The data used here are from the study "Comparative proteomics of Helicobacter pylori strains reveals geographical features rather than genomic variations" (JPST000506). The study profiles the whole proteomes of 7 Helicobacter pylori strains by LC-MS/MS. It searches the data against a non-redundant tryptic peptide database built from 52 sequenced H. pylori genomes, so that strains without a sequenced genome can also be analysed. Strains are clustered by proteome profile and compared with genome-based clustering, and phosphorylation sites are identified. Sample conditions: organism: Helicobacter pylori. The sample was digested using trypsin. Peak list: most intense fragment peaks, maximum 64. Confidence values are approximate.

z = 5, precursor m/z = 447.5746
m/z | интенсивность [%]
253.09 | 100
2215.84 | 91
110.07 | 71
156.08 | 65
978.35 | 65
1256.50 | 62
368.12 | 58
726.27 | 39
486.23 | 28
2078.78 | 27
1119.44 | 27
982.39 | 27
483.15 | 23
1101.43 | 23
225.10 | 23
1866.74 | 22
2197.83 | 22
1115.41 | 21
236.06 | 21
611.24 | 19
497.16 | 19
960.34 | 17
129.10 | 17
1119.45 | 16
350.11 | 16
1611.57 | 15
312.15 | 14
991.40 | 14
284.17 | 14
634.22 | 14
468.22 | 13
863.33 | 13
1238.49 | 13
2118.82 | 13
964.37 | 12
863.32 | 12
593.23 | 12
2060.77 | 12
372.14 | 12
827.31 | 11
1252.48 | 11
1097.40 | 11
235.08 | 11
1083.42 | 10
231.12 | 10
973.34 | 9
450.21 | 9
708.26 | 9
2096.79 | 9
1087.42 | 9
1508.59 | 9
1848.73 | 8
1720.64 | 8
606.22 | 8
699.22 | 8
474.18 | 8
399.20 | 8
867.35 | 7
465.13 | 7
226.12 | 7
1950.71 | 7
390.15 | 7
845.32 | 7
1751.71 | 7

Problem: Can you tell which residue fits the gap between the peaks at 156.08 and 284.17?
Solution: It works out to 128.09, which fits lysine (K) (residue mass 128.09).

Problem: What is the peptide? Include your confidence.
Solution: DHDDKDHDHHDEDHSDKH (confidence 99%)

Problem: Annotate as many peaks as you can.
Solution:
m/z 110.07: imm H
m/z 156.08: y1+
m/z 225.10: a2+
m/z 235.08: b2-H2O+
m/z 253.09: b2+
m/z 284.17: y2+
m/z 312.15: y5++
m/z 350.11: b3-H2O+
m/z 368.12: b3+
m/z 390.15: internal HDH
m/z 399.20: y3+
m/z 465.13: b4-H2O+
m/z 468.22: y4-H2O+
m/z 474.18: internal DDKD
m/z 483.15: b4+
m/z 486.23: y4+
m/z 497.16: internal HDED
m/z 593.23: b5-H2O+
m/z 611.24: b5+
m/z 708.26: b6-H2O+
m/z 726.27: b6+
m/z 845.32: b7-H2O+
m/z 863.33: b7+
m/z 867.35: y7+
m/z 960.34: b8-H2O+
m/z 964.37: y8-H2O+
m/z 978.35: b8+
m/z 982.39: y8+
m/z 991.40: y16++
m/z 1087.42: a9+
m/z 1097.40: b9-H2O+
m/z 1101.43: y9-H2O+
m/z 1115.41: b9+
m/z 1119.44: y9+
m/z 1238.49: y10-H2O+
m/z 1252.48: b10+
m/z 1256.50: y10+
m/z 1508.59: y12+
m/z 1611.57: b13+
m/z 1751.71: y14+
m/z 1848.73: y15-H2O+
m/z 1866.74: y15+
m/z 1950.71: b16+
m/z 2060.77: b17-H2O+
m/z 2078.78: b17+
m/z 2118.82: y17+

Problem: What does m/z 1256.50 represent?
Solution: The annotation at m/z 1256.50 is y10+, which stands for the last 10 residues (HHDEDHSDKH), charge 1+.

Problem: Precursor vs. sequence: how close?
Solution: The deviation from the calculated m/z of 447.5761 is -3.4 ppm.

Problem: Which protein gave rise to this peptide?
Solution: Zinc ABC transporter substrate-binding protein (BB468_07575, A0AB36S1Z1, Helicobacter pylori), residues 139 to 156; it is shared, with other genes numbering 11.